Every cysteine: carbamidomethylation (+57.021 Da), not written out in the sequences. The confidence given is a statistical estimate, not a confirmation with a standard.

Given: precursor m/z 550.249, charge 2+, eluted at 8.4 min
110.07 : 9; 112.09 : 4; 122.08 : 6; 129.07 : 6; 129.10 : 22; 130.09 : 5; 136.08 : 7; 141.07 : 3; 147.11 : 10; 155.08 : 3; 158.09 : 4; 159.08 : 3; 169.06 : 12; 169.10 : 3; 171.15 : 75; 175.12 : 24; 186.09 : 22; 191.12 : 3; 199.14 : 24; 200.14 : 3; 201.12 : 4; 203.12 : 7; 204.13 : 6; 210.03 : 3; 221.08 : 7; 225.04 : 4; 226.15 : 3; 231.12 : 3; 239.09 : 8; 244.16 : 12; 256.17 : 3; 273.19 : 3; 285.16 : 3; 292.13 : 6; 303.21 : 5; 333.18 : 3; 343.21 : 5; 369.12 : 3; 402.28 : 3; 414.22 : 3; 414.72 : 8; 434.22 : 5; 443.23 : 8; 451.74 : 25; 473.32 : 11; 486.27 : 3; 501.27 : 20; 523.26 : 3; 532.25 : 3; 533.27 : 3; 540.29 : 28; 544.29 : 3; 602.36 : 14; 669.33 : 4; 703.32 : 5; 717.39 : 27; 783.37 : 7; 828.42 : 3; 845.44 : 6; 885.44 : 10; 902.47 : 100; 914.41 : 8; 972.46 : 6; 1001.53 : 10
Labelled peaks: 175.12 [y1 +R], 443.23 [y4 +PGN], 540.29 [y5 +P], 669.33 [y6 +E], 783.37 [y7 +N], 914.41 [y8 +M], 186.09 [b2 +GQ], 523.26 [y5-NH3], 169.06 [b2-NH3], 158.09 [a2], 112.09 [immonium R-NH3]
Sequence: GQMNEPPGNR
Chance of being right: 0.99
Modifications: none | Calculated mass: 1098.4876 Da | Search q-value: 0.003 | Measured neutral mass: 1098.483 Da | Specificity: one end was not made by the enzyme | Order not shown by the fragments: G1-Q2, P7-N9

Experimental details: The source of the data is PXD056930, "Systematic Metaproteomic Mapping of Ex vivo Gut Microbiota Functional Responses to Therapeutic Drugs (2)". The study tests how 312 therapeutic compounds affect the metaproteomes of six ex vivo cultured human gut microbiota, looking at functional redundancy and antimicrobial resistance proteins. This deposit holds two label-free runs from the drug-screen plates. Ex vivo fecal microbiota cultured with drugs; proteins trypsin-digested; label-free nanoLC-MS/MS on C18 tip column, 1 h gradient, Orbitrap Exploris 480, DDA top-15 HCD. Sample details: organism: human gut metagenome; material: feces (ex vivo cultured gut microbiota). Protease used: trypsin. Note that the data were acquired on Orbitrap Exploris 480 with HCD fragmentation.